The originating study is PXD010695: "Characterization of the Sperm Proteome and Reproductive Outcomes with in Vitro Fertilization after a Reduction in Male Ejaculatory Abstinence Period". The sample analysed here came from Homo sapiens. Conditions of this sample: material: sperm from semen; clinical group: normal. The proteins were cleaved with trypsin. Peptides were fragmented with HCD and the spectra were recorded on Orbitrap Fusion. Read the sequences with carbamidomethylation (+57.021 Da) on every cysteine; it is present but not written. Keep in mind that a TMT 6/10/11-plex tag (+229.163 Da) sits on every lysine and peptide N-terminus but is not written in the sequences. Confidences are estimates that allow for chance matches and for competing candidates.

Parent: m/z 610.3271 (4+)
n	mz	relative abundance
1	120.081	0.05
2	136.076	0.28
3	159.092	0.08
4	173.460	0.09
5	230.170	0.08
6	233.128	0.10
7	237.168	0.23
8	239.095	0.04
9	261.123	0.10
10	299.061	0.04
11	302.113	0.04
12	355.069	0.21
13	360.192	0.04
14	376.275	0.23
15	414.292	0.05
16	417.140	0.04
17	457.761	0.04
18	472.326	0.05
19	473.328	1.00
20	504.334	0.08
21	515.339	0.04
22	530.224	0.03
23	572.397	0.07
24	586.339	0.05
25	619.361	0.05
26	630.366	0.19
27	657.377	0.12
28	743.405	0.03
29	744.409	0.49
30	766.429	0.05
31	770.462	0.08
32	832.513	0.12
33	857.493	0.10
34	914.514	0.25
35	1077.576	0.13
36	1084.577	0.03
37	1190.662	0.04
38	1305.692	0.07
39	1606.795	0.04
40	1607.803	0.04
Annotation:
136.076 → Imm-Y
159.092 → Imm-W
230.170 → tag ion
233.128 → internal PY-CO
237.168 → y2^2
261.123 → internal PY
302.113 → internal DW
360.192 → internal PYV
376.275 → y1
414.292 → b2
417.140 → internal DWD
473.328 → y2
515.339 → b3
530.224 → internal IDWD
572.397 → y3
630.366 → b4
744.409 → b5
832.513 → y5
857.493 → b6
914.514 → b7
1077.576 → b8
1190.662 → b9
1305.692 → b10
1606.795 → b12
1607.803 → b12 isotope
Candidates, best first:
- LATDNIGYIDWDPYVPK (high)
Formula: C109[13C]8H174N22[15N]2O32; Monoisotopic mass: 2437.2935 Da; Precursor error: -5.8 ppm; Share of listed intensity explained: 80%; From protein: Proteasome activator complex subunit 4 (PSME4, Q14997); Organism: Homo sapiens; Observed mass: 2437.279 Da; Residues the ladder does not order: L1-A2, W11-D12, P13-Y14